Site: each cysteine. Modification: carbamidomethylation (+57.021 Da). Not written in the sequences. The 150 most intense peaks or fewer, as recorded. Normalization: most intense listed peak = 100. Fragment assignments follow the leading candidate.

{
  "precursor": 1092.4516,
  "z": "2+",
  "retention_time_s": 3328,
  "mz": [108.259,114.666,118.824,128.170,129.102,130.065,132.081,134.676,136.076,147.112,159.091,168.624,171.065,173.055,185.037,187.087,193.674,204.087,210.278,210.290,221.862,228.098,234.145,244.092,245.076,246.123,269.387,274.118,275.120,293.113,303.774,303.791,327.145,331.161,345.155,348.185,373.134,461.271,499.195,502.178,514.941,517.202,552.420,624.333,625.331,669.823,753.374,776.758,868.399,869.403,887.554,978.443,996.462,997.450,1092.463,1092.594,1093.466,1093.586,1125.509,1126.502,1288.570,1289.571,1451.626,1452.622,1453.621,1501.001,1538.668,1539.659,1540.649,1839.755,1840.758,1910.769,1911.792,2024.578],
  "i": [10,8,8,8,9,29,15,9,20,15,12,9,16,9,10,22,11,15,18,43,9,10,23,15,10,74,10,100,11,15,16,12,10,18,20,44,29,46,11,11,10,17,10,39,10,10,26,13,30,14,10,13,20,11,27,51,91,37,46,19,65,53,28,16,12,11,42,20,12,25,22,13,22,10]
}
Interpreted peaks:
147.112  y1
234.145  y2
348.185  y3
461.271  y4
624.333  y5
753.374  y6
868.399  y7
996.462  y8
1125.509  y9
1288.570  y10
1451.626  y11
1538.668  y12
1839.755  y15
1910.769  y16
274.118  b2
345.155  b3
517.202  b5
129.102  y1-H2O
331.161  y3-NH3
978.443  y8-H2O
327.145  b3-H2O
499.195  b5-H2O
246.123  a2
173.055  int GD
244.092  int QD
245.076  int DE
293.113  int YE
373.134  int EQD
502.178  int EQDE
136.076  imm. Y
159.091  imm. W
275.120  b2 M+1
625.331  y5 M+1
869.403  y7 M+1
1126.502  y9 M+1
1289.571  y10 M+1
1452.622  y11 M+1
1453.621  y11 M+2
1539.659  y12 M+1
1540.649  y12 M+2
1840.758  y15 M+1
Candidate peptides:
  SWAGDESYYEQDEYLNSK (prob. 0.99)
Monoisotopic mass: 2182.8967 Da; Precursor error: -3.7 ppm; Intensity explained: 64%; Bond coverage: 15 of 17; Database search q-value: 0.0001; Measured neutral mass: 2182.889 Da

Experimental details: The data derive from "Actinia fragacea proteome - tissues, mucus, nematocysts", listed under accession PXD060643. The analysed material came from Actinia fragacea. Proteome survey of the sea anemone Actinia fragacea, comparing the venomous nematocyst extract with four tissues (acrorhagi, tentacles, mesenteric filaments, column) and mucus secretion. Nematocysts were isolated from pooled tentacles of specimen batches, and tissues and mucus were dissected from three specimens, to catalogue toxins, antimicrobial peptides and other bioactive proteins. For digestion, trypsin was used. The instrument was Q Exactive HF.